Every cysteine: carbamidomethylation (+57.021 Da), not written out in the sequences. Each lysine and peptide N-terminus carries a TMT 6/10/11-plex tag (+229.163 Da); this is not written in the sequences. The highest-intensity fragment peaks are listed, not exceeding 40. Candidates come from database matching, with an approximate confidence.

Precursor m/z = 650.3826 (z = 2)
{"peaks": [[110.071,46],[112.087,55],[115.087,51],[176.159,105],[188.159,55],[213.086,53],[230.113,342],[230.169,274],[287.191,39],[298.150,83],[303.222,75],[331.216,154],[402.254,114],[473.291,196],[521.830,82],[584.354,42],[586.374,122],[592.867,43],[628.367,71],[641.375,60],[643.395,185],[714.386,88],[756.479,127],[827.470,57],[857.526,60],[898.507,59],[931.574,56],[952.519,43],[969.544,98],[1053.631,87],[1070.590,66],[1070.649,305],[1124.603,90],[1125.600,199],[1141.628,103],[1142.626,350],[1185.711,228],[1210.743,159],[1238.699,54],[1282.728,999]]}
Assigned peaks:
mz,ion
230.113,y2 +PN
714.386,y7
827.470,y8 +L
898.507,y9 +A
969.544,y10 +A
331.216,b1 +T
402.254,b2 +A
473.291,b3 +A
586.374,b4 +L
643.395,b5 +G
756.479,b6 +L
857.526,b7 +T
1070.649,b9 +GR
584.354,b10^2 +P
213.086,y2-NH3
952.519,y10-NH3
1053.631,b9-NH3
303.222,a1
641.375,precursor-H2O^2
112.087,Imm-R-NH3
230.169,cleaved tag
Proposed peptide: TAALGLTGRPN
Confidence in the match: confident, 99%
Molecular formula: C53[13C]4H99N16[15N]O17; Theoretical neutral mass: 1298.7509 Da; Bonds covered: 9 of 10; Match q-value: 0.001; From protein: Thyroglobulin type-1 domain-containing protein (NEMVEDRAFT_v1g85342, A7RL43); Measured neutral mass: 1298.751 Da

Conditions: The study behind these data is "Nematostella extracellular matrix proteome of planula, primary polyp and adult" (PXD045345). The sample was obtained from Nematostella vectensis. Conditions of this sample: material: decellularized mesoglea (extracellular matrix). Protease: trypsin. Instrument of acquisition: Q Exactive.